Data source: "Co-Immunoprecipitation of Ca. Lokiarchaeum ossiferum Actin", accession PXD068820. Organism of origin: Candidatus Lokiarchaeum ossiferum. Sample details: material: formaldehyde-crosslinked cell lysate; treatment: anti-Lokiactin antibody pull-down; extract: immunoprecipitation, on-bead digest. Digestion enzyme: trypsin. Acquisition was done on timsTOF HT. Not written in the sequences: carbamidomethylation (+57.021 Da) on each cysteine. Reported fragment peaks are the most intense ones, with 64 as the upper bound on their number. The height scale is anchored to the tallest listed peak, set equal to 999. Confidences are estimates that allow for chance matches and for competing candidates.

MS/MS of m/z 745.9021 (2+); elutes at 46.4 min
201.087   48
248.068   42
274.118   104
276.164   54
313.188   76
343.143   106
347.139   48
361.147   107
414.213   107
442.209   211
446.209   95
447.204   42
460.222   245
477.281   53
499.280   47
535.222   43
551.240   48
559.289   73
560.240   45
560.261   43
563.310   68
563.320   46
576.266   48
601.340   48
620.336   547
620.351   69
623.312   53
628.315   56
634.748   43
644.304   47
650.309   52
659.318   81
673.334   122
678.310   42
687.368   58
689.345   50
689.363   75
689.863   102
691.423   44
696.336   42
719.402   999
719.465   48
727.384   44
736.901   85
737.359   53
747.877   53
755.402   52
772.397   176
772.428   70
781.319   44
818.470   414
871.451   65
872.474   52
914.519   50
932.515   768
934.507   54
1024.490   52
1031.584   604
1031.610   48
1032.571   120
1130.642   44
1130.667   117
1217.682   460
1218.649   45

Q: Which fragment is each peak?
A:
248.068 → internal CS
274.118 → b2
276.164 → y2
313.188 → internal VVN
343.143 → b3-H2O
347.139 → internal CSV
361.147 → b3
442.209 → b4-H2O
446.209 → internal CSVV
460.222 → b4
559.289 → b5
563.310 → y5
620.336 → y6
673.334 → b6
689.363 → y13++
689.863 → y13++ 13C
719.402 → y7
736.901 → prec-H2O++
772.397 → b7
818.470 → y8
914.519 → y9-H2O
932.515 → y9
1031.584 → y10
1130.642 → y11
1217.682 → y12

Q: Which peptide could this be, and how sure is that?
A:
- ICSVVNVVGSSLTR [99%]

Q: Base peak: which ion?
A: Peak m/z 719.402 -> y7: the last 7 residues (VGSSLTR), charge 1+.

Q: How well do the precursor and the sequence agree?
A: The calculated m/z equals 745.9034; accordingly, the error equals -1.8 ppm.